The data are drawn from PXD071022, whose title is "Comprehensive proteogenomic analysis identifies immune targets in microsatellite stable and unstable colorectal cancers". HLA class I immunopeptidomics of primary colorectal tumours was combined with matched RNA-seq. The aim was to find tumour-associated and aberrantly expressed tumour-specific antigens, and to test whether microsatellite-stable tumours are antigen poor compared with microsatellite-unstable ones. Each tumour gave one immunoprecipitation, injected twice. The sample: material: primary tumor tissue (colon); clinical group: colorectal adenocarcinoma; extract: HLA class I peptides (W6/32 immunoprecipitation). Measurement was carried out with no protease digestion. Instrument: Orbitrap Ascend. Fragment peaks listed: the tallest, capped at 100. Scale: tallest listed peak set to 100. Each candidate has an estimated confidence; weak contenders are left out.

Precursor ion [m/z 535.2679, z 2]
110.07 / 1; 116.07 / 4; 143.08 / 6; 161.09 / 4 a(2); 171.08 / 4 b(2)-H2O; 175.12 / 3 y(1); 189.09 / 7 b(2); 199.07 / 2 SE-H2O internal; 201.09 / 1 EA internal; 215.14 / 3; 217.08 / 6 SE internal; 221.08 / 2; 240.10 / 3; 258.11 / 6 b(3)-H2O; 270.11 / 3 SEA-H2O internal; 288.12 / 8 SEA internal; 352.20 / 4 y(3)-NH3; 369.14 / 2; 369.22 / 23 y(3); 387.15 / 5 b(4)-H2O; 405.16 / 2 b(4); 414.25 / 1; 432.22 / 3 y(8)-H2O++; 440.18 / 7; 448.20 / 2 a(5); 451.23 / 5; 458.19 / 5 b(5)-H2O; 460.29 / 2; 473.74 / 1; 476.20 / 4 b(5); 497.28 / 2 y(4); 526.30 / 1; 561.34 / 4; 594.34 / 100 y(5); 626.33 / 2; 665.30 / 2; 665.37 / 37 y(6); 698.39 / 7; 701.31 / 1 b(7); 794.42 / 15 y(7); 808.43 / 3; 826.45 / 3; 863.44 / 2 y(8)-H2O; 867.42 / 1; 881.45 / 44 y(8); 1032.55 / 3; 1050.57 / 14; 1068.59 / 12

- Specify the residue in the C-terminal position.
  The residue is arginine (R).

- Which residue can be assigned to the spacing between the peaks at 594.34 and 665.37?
  It works out to 71.03, which fits alanine (A) (residue mass 71.04).

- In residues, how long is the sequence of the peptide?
  Length: 10 residues.

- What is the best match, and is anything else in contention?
  STSEAPQPPR [0.99]

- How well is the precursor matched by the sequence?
  The theoretical value, m/z 535.2673, yields a relative error of +1.2 ppm.

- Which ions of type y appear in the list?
  y1, y3, y4, y5, y6, y7 and y8.